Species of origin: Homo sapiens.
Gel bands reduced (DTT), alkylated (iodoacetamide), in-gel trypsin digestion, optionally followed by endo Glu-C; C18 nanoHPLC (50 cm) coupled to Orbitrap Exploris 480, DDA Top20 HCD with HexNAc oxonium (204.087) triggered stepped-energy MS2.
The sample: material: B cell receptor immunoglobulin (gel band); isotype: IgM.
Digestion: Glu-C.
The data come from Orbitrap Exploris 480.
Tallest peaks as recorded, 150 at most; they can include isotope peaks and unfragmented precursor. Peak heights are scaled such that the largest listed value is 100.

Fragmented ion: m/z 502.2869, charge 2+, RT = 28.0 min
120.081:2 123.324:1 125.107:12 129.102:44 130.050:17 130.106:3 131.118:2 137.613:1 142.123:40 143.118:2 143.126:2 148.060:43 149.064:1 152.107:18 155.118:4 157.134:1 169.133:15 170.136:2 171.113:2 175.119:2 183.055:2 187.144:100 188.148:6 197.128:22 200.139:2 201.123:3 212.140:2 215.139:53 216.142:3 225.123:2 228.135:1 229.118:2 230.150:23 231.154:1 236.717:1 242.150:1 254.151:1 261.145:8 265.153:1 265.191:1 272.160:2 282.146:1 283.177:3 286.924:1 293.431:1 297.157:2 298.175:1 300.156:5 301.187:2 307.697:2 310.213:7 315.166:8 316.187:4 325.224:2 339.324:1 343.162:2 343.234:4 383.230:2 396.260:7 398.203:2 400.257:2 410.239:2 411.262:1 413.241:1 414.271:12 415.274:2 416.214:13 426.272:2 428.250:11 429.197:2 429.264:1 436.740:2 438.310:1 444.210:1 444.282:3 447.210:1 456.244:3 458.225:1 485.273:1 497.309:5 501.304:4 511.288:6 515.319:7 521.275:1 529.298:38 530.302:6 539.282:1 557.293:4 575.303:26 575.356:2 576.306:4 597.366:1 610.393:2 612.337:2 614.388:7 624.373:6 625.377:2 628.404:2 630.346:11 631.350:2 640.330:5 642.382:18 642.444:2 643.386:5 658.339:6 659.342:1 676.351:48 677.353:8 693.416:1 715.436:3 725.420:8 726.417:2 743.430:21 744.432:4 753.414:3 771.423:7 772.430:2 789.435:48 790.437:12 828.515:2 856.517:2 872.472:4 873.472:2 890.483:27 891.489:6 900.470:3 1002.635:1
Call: LTLTKADLE (high, 99%)
PTMs: none; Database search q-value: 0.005; From protein: Keratin, type I cytoskeletal 10 (KRT10, P13645); Residues whose order the peaks leave open: none
Annotated peaks: [(187.14, "a2"), (215.14, "b2"), (789.44, "y7"), (676.35, "y6"), (148.06, "y1"), (890.48, "y8"), (575.30, "y5"), (230.15, "TK internal"), (197.13, "b2-H2O"), (743.43, "b7"), (130.05, "y1-H2O"), (416.21, "TKAD internal"), (414.27, "LTKA internal"), (790.44, "y7 M+1"), (428.25, "KADL internal"), (725.42, "b7-H2O"), (677.35, "y6 M+1"), (261.15, "y2"), (315.17, "KAD internal"), (310.21, "b3-H2O"), (771.42, "y7-H2O"), (891.49, "y8 M+1"), (658.34, "y6-H2O"), (188.15, "a2 M+1"), (300.16, "ADL internal"), (744.43, "b7 M+1"), (316.19, "TLT internal"), (872.47, "y8-H2O"), (343.23, "LTK internal"), (576.31, "y5 M+1"), (557.29, "y5-H2O"), (715.44, "a7"), (283.18, "TKA-H2O internal"), (216.14, "b2 M+1"), (444.28, "TLTK internal"), (201.12, "DL-CO internal"), (212.14, "TK-H2O internal"), (301.19, "TKA internal"), (856.52, "b8"), (200.14, "KA internal"), (873.47, "y8-H2O M+1"), (772.43, "y7-H2O M+1"), (325.22, "LTK-H2O internal"), (229.12, "DL internal"), (415.27, "LTKA internal M+1"), (610.39, "b6-H2O"), (429.20, "y4-H2O"), (628.40, "b6"), (436.74, "y8-H2O++"), (828.52, "a8"), (726.42, "b7-H2O M+1"), (659.34, "y6-H2O M+1"), (447.21, "y4"), (231.15, "TK internal M+1"), (149.06, "y1 M+1"), (411.26, "b4-H2O"), (298.18, "TLT-H2O internal")]